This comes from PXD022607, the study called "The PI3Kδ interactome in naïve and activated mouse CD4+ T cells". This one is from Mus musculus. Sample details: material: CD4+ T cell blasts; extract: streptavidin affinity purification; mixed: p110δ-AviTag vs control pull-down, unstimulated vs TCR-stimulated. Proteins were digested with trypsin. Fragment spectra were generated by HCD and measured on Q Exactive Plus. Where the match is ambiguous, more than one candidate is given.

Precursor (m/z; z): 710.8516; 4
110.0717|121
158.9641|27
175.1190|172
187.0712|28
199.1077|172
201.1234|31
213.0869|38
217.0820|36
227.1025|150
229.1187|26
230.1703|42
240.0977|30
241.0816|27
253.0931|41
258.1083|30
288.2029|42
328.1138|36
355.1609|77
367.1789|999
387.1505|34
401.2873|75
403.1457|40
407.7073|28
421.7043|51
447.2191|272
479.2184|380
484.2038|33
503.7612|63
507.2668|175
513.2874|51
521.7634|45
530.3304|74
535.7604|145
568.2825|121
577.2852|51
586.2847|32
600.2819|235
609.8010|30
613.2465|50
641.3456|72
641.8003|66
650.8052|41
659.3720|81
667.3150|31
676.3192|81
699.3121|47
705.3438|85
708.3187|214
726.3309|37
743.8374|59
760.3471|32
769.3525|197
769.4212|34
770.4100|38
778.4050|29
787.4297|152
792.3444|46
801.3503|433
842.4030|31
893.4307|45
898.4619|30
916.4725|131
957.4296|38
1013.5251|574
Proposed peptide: [TMT6plex]-M[Oxidation]AEQHDLETDADLLPEQEEIIR
Estimated confidence: near certain, 99%
Could also be: none
Elemental formula: C117[13C]4H195N30[15N]O45S | Calculated monoisotopic mass: 2839.3749 Da | Precursor error: +0.9 ppm | Intensity explained: 69% | Bond coverage: 18 of 21 | Source protein: Proteasome adapter and scaffold protein ECM29 (Ecpas, Q6PDI5) | Residues: 766-787 | Protein's organism: Mus musculus | Neutral mass: 2839.377 Da | Residues whose order the peaks leave open: M1-E3
Peak identities: y8 (1013.5251), b12++ (801.3503), b6++ (479.2184), b8++ (600.2819), b10++ (708.3187), y8++ (507.2668), y1 (175.1190), int. PE-CO (199.1077), y6 (787.4297), int. PE (227.1025), b7++ (535.7604), y7 (916.4725), imm. H (110.0717), b4 (705.3438), y5 (659.3720), int. PEQ (355.1609), y3 (401.2873), y4 (530.3304), b4-CH4SO (641.3456), b9-H2O++ (641.8003), b11++ (743.8374), b5++ (421.7043), b3-CH4SO (513.2874), b3 (577.2852), int. PEQEE (613.2465), b10-H2O++ (699.3121), b12-H2O++ (792.3444), b6-CH4SO (893.4307), y2 (288.2029), whole tag (230.1703), int. HD (253.0931), b9++ (650.8052), int. TDAD (403.1457), b6 (957.4296), y6-NH3 (770.4100), int. PEQEEI (726.3309), int. TD (217.0820), int. EQE (387.1505), y6-H2O (769.4212), int. PEQE (484.2038), b5 (842.4030), int. DL-CO (201.1234), int. EQ-H2O (240.0977), y7-H2O (898.4619), int. EQ (258.1083), b5-CH4SO (778.4050), int. DA (187.0712), int. DL (229.1187)